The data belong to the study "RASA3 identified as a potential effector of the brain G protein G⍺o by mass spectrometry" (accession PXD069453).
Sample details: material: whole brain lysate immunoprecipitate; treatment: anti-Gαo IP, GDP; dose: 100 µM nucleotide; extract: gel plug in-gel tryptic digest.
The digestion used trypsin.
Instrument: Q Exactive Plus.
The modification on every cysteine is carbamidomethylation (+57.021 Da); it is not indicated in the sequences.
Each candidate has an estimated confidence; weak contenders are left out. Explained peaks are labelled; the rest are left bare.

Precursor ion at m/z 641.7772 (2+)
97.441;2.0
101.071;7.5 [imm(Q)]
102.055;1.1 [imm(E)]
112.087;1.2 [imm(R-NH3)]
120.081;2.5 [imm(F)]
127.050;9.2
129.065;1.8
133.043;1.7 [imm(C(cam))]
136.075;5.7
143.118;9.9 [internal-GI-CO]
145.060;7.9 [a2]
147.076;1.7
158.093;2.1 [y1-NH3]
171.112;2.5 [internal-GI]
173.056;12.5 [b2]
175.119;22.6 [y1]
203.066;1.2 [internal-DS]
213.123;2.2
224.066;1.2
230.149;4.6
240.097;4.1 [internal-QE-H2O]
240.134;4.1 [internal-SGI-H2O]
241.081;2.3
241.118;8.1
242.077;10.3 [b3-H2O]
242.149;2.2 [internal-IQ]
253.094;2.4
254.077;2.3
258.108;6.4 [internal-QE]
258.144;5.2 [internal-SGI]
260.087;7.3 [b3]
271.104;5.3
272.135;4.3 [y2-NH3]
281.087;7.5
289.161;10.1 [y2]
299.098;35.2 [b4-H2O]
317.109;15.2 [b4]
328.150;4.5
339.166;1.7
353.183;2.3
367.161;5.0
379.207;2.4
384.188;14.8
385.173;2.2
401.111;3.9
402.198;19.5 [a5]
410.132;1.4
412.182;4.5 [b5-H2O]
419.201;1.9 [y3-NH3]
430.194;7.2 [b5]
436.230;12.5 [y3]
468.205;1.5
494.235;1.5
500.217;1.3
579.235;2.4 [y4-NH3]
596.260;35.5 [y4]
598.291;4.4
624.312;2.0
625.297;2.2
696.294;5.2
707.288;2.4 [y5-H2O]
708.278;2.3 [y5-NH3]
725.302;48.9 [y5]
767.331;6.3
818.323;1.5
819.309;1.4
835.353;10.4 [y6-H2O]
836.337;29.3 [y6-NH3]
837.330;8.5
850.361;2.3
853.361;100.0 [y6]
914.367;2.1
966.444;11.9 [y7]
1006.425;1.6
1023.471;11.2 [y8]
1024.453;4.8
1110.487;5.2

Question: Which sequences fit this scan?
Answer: GDSGIQECFNR (99%)

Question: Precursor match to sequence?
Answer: The theoretical value, m/z 641.7777, yields a relative error of -0.7 ppm.

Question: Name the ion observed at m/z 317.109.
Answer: Ion b4 is the peak at m/z 317.109: the first 4 residues (GDSG), charge 1+.